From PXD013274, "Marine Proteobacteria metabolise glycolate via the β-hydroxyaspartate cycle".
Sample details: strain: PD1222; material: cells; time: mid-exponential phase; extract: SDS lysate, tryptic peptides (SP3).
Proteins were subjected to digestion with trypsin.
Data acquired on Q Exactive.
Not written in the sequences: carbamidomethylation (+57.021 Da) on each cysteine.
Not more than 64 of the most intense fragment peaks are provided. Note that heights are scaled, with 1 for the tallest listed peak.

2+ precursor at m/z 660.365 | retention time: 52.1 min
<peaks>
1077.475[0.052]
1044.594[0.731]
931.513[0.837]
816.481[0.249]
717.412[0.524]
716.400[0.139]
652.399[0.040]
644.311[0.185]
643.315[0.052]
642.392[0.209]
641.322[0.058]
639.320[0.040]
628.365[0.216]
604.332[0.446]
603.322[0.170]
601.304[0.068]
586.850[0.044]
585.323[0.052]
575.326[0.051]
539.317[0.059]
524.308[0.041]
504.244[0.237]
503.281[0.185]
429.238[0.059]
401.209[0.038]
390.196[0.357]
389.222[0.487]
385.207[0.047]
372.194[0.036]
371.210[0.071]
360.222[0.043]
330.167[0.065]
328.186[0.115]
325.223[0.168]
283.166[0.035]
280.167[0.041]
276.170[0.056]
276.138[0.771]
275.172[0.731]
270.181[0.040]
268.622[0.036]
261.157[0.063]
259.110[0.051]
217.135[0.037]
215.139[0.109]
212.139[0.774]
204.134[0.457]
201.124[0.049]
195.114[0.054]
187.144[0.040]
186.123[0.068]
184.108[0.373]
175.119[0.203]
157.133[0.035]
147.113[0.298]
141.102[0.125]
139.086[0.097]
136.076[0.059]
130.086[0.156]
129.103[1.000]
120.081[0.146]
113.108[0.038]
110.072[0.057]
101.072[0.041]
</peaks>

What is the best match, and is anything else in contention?
M(ox)KLDVITLDAGK (0.99)

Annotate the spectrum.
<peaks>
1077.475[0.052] unknown
1044.594[0.731] y10
931.513[0.837] y9
816.481[0.249] y8
717.412[0.524] y7
716.400[0.139] b6
652.399[0.040] b6-CH4SO
644.311[0.185] unknown
643.315[0.052] unknown
642.392[0.209] unknown
641.322[0.058] unknown
639.320[0.040] unknown
628.365[0.216] precursor-CH4SO++
604.332[0.446] y6
603.322[0.170] b5
601.304[0.068] unknown
586.850[0.044] y11++
585.323[0.052] unknown
575.326[0.051] a5
539.317[0.059] b5-CH4SO
524.308[0.041] unknown
504.244[0.237] b4
503.281[0.185] y5
429.238[0.059] internal-DVIT
401.209[0.038] unknown
390.196[0.357] y4
389.222[0.487] b3
385.207[0.047] unknown
372.194[0.036] b3-NH3
371.210[0.071] b3-H2O
360.222[0.043] unknown
330.167[0.065] internal-TLD
328.186[0.115] internal-LDV
325.223[0.168] b3-CH4SO
283.166[0.035] unknown
280.167[0.041] unknown
276.170[0.056] unknown
276.138[0.771] b2
275.172[0.731] y3
270.181[0.040] unknown
268.622[0.036] unknown
261.157[0.063] unknown
259.110[0.051] b2-NH3
217.135[0.037] unknown
215.139[0.109] internal-IT
212.139[0.774] b2-CH4SO
204.134[0.457] y2
201.124[0.049] unknown
195.114[0.054] unknown
187.144[0.040] internal-IT-CO
186.123[0.068] y2-H2O
184.108[0.373] unknown
175.119[0.203] unknown
157.133[0.035] unknown
147.113[0.298] y1
141.102[0.125] unknown
139.086[0.097] unknown
136.076[0.059] unknown
130.086[0.156] y1-NH3
129.103[1.000] y1-H2O
120.081[0.146] unknown
113.108[0.038] unknown
110.072[0.057] unknown
101.072[0.041] unknown
</peaks>

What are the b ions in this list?
b2, b3, b4, b5 and b6.

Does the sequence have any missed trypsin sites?
1, after K2.